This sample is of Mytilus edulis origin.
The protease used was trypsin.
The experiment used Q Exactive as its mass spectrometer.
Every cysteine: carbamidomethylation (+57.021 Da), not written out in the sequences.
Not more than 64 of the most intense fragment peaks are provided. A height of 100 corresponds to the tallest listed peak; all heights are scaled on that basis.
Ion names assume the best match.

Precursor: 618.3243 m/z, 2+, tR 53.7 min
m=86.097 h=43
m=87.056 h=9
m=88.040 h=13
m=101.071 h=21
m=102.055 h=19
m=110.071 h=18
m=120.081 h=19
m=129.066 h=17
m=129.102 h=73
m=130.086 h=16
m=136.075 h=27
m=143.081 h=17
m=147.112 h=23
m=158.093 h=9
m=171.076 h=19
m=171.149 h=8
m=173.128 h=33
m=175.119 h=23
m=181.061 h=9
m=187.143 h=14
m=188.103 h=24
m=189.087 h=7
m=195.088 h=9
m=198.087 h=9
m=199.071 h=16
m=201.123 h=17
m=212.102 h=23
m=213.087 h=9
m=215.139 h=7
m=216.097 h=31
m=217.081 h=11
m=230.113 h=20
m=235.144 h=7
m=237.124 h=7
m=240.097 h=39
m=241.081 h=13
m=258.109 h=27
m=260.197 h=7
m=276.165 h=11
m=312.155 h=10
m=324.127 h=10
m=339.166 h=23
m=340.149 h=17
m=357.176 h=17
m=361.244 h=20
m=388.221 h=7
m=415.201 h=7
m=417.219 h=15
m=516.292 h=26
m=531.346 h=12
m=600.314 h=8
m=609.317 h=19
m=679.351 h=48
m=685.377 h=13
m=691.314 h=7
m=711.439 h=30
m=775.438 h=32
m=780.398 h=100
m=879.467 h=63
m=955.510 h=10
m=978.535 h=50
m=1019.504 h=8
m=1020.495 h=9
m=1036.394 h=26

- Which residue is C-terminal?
  Arginine, R.

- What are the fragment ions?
  imm N: 87.06
a1: 101.07
imm E: 102.06
internal AG: 129.07
imm Y: 136.08
y1-NH3: 158.09
internal VT-CO: 173.13
y1: 175.12
internal VT: 201.12
a2: 230.11
b2-H2O: 240.10
b2-NH3: 241.08
b2: 258.11
b3-H2O: 339.17
b3-NH3: 340.15
b3: 357.18
y4: 417.22
y5: 516.29
p-H2O^2: 609.32
y6: 679.35
y7: 780.40
y8: 879.47
y9: 978.54

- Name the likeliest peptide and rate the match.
  1. QEVVTYVNAGR, 0.99

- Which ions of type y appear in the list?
  y1, y4, y5, y6, y7, y8 and y9.

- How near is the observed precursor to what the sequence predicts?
  The m/z calculates to 618.3226, so the error is +2.8 ppm.